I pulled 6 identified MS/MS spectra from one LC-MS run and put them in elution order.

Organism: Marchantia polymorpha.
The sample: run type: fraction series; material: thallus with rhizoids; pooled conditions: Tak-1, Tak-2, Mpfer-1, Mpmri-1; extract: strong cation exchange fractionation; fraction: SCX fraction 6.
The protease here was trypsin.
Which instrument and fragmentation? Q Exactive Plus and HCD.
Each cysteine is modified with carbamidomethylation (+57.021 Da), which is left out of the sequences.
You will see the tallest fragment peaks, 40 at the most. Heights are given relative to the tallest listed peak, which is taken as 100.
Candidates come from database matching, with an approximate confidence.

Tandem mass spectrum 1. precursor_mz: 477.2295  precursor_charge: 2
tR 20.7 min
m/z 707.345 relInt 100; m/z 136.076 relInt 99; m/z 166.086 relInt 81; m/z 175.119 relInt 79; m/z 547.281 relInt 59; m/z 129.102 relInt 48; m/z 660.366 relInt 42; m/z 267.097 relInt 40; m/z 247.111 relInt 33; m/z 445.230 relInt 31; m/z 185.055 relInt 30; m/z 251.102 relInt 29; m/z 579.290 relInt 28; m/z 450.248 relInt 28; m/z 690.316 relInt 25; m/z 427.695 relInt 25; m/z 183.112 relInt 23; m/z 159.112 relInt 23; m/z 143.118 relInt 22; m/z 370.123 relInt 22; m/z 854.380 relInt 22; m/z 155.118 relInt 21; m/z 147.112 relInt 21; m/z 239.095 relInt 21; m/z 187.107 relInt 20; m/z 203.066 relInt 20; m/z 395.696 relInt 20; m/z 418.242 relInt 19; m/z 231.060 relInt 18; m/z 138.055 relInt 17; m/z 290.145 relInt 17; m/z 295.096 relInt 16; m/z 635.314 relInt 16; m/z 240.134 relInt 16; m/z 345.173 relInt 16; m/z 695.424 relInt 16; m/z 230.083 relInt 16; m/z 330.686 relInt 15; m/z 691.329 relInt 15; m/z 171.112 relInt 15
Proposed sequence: VM(+15.99)QEFQR - firm
Fragment annotation: {"y1": 175.119, "y3": 450.248, "y4": 579.290, "y4 2+": 290.145, "y5": 707.345, "y6": 854.380, "y6 2+": 427.695, "b2": 247.111, "y5-NH3": 690.316, "y5-H2O 2+": 345.173, "y6-CH4SO 2+": 395.696, "b2-CH4SO": 183.112, "parent-CH4SO 2+": 445.230}

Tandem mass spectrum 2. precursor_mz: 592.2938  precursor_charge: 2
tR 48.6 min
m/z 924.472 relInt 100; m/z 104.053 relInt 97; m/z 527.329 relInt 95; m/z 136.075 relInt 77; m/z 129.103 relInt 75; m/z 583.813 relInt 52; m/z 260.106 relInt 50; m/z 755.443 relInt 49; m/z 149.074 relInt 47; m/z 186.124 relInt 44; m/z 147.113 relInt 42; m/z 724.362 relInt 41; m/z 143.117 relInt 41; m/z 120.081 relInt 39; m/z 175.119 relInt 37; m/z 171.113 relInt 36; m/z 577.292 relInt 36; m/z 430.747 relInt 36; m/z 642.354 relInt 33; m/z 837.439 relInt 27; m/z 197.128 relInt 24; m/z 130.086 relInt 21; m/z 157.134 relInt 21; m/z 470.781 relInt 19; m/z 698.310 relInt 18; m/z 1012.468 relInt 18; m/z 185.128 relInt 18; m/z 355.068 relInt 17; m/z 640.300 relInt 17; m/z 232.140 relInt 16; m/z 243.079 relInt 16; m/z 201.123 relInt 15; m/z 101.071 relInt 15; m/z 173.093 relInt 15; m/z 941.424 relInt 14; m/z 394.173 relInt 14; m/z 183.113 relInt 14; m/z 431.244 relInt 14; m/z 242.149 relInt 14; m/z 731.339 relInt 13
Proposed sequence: MQSLFSNQTK - firm
Fragment annotation: {"y1": 147.113, "y5": 577.292, "y6": 724.362, "y7": 837.439, "y8": 924.472, "b2": 260.106, "y1-H2O": 129.103, "y1-NH3": 130.086, "b2-NH3": 243.079, "imm(Q)": 101.071, "imm(M)": 104.053, "imm(F)": 120.081}

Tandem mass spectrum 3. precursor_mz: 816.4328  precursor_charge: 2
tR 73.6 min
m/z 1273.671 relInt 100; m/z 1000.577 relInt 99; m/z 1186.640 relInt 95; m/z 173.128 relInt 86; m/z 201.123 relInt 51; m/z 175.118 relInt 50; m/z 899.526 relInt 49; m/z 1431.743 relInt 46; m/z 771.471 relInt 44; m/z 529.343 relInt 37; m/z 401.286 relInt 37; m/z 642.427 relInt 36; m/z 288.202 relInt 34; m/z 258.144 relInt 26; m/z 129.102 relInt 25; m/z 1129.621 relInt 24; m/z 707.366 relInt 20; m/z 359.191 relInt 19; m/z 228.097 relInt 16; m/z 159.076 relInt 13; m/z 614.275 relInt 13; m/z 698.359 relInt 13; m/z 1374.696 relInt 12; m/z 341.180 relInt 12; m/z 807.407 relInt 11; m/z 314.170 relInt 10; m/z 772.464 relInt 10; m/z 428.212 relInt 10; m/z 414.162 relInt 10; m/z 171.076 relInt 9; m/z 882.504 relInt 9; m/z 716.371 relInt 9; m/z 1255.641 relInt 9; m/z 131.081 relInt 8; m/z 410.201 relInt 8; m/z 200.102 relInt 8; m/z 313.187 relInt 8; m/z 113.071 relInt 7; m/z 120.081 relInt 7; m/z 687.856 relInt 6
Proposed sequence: SLGTSGETQELQIIR - firm
Fragment annotation: {"y1": 175.118, "y2": 288.202, "y3": 401.286, "y4": 529.343, "y5": 642.427, "y6": 771.471, "y7": 899.526, "y8": 1000.577, "y9": 1129.621, "y10": 1186.640, "y11": 1273.671, "y12 2+": 687.856, "y13": 1431.743, "y13 2+": 716.371, "b2": 201.123, "b3": 258.144, "b4": 359.191, "y7-NH3": 882.504, "y13-H2O 2+": 707.366, "b4-H2O": 341.180, "b5-H2O": 428.212, "b7-H2O": 614.275, "a2": 173.128, "internal-GT-CO": 131.081, "internal-GT": 159.076}

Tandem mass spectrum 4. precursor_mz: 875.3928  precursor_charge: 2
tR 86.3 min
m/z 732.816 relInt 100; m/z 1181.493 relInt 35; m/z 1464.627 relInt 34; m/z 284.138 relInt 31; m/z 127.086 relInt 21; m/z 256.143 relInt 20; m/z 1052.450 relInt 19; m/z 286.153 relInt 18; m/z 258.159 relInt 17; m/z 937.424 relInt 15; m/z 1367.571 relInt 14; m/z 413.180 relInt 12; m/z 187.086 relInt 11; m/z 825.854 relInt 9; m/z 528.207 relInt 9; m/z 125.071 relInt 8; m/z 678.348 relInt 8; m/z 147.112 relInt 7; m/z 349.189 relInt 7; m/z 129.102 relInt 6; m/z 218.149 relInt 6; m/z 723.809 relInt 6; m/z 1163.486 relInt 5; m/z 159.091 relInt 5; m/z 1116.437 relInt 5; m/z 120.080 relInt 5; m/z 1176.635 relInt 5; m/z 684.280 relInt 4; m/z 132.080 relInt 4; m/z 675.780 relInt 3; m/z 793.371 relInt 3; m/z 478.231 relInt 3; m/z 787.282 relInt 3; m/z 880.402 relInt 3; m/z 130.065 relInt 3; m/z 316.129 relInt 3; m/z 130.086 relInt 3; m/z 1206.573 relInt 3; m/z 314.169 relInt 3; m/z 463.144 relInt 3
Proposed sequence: VWPWEDGSDSLEMAK - firm
Fragment annotation: {"y1": 147.112, "y2": 218.149, "y3": 349.189, "y4": 478.231, "y6": 678.348, "y7": 793.371, "y8": 880.402, "y9": 937.424, "y10": 1052.450, "y11": 1181.493, "y12": 1367.571, "y13": 1464.627, "y13 2+": 732.816, "y14 2+": 825.854, "b2": 286.153, "y1-H2O": 129.102, "y1-NH3": 130.086, "y11-H2O": 1163.486, "y12-NH3 2+": 675.780, "y13-H2O 2+": 723.809, "a2": 258.159, "internal-WP-CO": 256.143, "internal-WP": 284.138, "internal-WE": 316.129, "internal-PWE": 413.180, "internal-PWED": 528.207, "imm(W)": 159.091}

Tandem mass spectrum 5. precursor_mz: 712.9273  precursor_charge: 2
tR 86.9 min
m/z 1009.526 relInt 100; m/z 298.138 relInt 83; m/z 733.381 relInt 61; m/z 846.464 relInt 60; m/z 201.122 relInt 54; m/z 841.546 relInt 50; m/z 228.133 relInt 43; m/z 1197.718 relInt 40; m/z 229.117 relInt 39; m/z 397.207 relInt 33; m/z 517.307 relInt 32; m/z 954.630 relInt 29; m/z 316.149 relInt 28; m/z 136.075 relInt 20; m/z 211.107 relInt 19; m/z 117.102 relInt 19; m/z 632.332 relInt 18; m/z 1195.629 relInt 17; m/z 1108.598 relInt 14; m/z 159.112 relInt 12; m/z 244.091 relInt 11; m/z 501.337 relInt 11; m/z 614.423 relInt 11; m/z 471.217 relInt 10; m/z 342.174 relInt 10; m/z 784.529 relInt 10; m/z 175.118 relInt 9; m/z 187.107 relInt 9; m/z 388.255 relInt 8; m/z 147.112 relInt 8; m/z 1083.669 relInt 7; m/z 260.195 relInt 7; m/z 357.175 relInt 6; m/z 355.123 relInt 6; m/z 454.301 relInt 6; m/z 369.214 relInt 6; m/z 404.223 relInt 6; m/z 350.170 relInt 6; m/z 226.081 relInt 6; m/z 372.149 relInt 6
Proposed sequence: VQNELGGILLQIK - firm
Fragment annotation: {"y1": 147.112, "y2": 260.195, "y3": 388.255, "y4": 501.337, "y5": 614.423, "y7": 784.529, "y8": 841.546, "y9": 954.630, "y10": 1083.669, "y11": 1197.718, "b2": 228.133, "b3": 342.174, "b4": 471.217, "b2-NH3": 211.107, "internal-NEL": 357.175, "internal-QNE": 372.149}
Looks chimeric with: DLSVYLTDLQTR, 2+, precursor 712.38. Ions: y1 175.118, b2 229.117, b3 316.149, y3 404.223, y4 517.307, y5 632.332, y6 733.381, y7 846.464, y8 1009.526, y9 1108.598, y10 1195.629

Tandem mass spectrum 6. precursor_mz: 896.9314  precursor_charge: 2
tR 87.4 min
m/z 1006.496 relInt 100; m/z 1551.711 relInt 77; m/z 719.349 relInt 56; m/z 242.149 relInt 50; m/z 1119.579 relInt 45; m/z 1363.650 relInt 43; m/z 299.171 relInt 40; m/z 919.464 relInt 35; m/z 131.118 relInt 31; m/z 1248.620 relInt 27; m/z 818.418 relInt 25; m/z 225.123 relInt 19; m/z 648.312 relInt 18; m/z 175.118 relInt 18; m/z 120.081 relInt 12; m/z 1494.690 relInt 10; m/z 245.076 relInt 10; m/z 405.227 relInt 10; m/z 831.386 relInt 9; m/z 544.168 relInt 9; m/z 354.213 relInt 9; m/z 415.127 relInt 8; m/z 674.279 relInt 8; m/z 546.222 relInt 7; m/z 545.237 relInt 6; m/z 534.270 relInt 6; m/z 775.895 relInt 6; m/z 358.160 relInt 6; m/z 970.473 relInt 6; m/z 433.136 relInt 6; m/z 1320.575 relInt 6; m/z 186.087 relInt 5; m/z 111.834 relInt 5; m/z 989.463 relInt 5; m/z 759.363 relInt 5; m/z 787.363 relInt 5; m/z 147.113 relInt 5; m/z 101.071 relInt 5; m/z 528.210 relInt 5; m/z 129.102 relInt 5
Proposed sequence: LQGMDELSTVANEMVR - firm
Fragment annotation: {"y1": 175.118, "y3": 405.227, "y4": 534.270, "y5": 648.312, "y6": 719.349, "y7": 818.418, "y8": 919.464, "y9": 1006.496, "y10": 1119.579, "y11": 1248.620, "y12": 1363.650, "y13": 1494.690, "y14": 1551.711, "b2": 242.149, "b3": 299.171, "b5": 545.237, "b6": 674.279, "b7": 787.363, "y9-NH3": 989.463, "y15-H2O 2+": 831.386, "b2-NH3": 225.123, "b5-NH3": 528.210, "internal-QG": 186.087, "internal-DE": 245.076, "internal-DEL": 358.160, "internal-GMDE": 433.136, "imm(Q)": 101.071}